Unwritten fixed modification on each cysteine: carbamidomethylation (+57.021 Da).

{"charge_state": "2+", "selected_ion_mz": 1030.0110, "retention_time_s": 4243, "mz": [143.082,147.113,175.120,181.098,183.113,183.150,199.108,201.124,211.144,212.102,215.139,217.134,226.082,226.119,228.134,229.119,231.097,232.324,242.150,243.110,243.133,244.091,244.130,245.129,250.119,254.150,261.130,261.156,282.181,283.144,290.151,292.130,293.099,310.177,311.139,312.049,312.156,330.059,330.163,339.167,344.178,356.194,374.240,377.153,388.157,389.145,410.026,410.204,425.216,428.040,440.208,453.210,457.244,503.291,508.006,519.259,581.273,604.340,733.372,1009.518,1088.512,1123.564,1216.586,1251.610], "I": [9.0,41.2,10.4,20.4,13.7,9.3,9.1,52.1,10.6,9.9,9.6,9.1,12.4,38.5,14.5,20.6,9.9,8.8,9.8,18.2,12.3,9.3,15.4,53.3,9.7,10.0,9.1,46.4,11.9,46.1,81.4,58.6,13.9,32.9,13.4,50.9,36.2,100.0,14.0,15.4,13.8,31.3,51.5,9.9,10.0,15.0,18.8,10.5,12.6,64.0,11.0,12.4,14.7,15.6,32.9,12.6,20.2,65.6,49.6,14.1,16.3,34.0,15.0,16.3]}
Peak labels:
147.11,y1 +K
261.16,y2 +N
374.24,y3 +L
503.29,y4 +E
733.37,y6 +ET
1009.52,y8 +YL
1123.56,y9 +N
1251.61,y10 +Q
143.08,b2 +AA
290.15,b3 +F
453.21,b4 +Y
581.27,b5 +Q
244.13,y2-NH3
425.22,a4
356.19,int QNL
519.26,int YQNL
Ranking:
* AAFYQNLQNYLETELNK, probability 0.99
Chemical formula: C93H139N23O30; Mass error: +0.8 ppm; Bonds covered: 12 of 16; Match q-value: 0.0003; Residues the ladder does not order: N6-L7, Y10-L11, E12-T13

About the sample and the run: The sample was prepared from Klebsiella pneumoniae. Experimental condition: extract: phosphopeptide enrichment. Digest: trypsin. The peptides were measured on TripleTOF 5600.